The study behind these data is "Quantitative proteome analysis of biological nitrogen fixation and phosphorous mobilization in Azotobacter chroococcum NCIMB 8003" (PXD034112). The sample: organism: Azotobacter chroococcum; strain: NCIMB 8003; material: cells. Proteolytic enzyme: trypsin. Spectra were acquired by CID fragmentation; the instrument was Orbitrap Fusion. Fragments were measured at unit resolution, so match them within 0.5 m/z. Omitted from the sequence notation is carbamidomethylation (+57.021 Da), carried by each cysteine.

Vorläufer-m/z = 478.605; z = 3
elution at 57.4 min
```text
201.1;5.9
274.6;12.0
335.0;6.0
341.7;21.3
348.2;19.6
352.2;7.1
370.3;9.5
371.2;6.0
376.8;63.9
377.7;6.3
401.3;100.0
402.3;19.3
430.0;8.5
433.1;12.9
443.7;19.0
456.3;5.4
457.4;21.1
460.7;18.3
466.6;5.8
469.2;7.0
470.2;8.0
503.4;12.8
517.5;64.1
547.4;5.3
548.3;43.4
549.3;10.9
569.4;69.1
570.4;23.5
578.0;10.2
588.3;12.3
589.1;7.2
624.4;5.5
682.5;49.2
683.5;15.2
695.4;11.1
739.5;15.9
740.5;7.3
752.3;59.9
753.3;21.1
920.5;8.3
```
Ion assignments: [(401.3, "y3"), (201.1, "y3++"), (548.3, "y4"), (274.6, "y4++"), (695.4, "y5"), (348.2, "y5++"), (752.3, "y6"), (376.8, "y6++"), (433.1, "y7++"), (547.4, "y9++"), (456.3, "b4"), (569.4, "b5"), (682.5, "b6"), (341.7, "b6++"), (739.5, "b7"), (370.3, "b7++"), (443.7, "b8++"), (517.5, "b9++"), (402.3, "y3 13C"), (549.3, "y4 13C"), (570.4, "b5 13C"), (683.5, "b6 13C"), (740.5, "b7 13C"), (753.3, "y6 13C")]
Putative IDs:
* KVIDLIGFM[Oxidation]PER: 99%
Modified residues: oxidation on M9
Matched intensity: 82%
Backbone bonds with an ion: 7 of 11
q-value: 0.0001